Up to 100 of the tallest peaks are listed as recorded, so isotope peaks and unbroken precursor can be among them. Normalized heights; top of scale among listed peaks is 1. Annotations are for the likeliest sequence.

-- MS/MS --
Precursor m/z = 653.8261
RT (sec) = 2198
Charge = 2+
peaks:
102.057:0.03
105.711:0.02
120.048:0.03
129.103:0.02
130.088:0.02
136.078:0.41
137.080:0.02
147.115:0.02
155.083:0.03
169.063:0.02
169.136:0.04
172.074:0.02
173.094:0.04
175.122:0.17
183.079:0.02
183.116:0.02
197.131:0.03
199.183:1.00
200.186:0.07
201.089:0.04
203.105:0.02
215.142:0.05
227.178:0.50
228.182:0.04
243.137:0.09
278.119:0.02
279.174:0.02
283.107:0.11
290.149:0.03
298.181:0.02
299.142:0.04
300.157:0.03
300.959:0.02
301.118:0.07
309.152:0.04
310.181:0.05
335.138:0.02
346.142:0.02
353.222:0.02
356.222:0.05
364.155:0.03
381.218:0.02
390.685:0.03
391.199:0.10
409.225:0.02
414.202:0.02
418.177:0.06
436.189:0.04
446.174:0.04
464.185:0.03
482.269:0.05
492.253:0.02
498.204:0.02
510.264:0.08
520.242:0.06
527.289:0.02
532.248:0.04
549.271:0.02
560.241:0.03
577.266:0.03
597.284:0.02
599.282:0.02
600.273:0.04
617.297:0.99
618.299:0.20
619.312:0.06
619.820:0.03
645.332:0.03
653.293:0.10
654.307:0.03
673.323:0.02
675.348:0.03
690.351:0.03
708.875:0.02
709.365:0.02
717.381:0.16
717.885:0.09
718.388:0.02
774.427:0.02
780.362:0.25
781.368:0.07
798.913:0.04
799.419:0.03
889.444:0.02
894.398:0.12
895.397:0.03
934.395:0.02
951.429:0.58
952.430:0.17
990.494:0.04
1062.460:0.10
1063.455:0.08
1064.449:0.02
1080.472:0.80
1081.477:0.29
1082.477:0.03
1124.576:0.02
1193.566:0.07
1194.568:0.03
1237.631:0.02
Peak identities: 175.12 is y(1), 290.15 is y(2), 391.20 is y(3), 520.24 is y(4), 617.30 is y(5), 309.15 is y(5)²⁺, 780.36 is y(6), 390.69 is y(6)²⁺, 951.43 is y(8), 1080.47 is y(9), 1193.57 is y(10), 597.28 is y(10)²⁺, 227.18 is b(2), 356.22 is b(3), 527.29 is b(5), 690.35 is b(6), 599.28 is y(5)-H2O, 600.27 is y(5)-NH3, 934.40 is y(8)-NH3, 1062.46 is y(9)-H2O, 510.26 is b(5)-NH3, 673.32 is b(6)-NH3, 199.18 is a(2), 172.07 is internal-GN, 215.14 is internal-LE-CO, 243.14 is internal-LE, 278.12 is internal-NY, 283.11 is internal-EGN-H2O, 300.16 is internal-LEG, 301.12 is internal-EGN, 335.14 is internal-GNY, 414.20 is internal-LEGN, 464.19 is internal-EGNY, 102.06 is immonium E, 136.08 is immonium Y, 137.08 is immonium Y iso1, 200.19 is a(2) iso1, 228.18 is b(2) iso1, 618.30 is y(5) iso1, 781.37 is y(6) iso1, 952.43 is y(8) iso1, 1063.46 is y(9)-H2O iso1, 1064.45 is y(9)-H2O iso2, 1081.48 is y(9) iso1, 1082.48 is y(9) iso2, 1194.57 is y(10) iso1
Candidate: LLEGNYPETDR
Posterior probability: 99%
Elemental formula: C56H87N15O21
Error: +13.4 ppm
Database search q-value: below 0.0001
Order taken from the database: G4-N5

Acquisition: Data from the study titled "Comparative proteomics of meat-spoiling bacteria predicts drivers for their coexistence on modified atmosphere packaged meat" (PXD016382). Sample details: material: bacterial cells; medium: meat simulation medium; time: exponential growth phase. Digested with trypsin. Note that the data were acquired on Q Exactive HF-X with HCD fragmentation.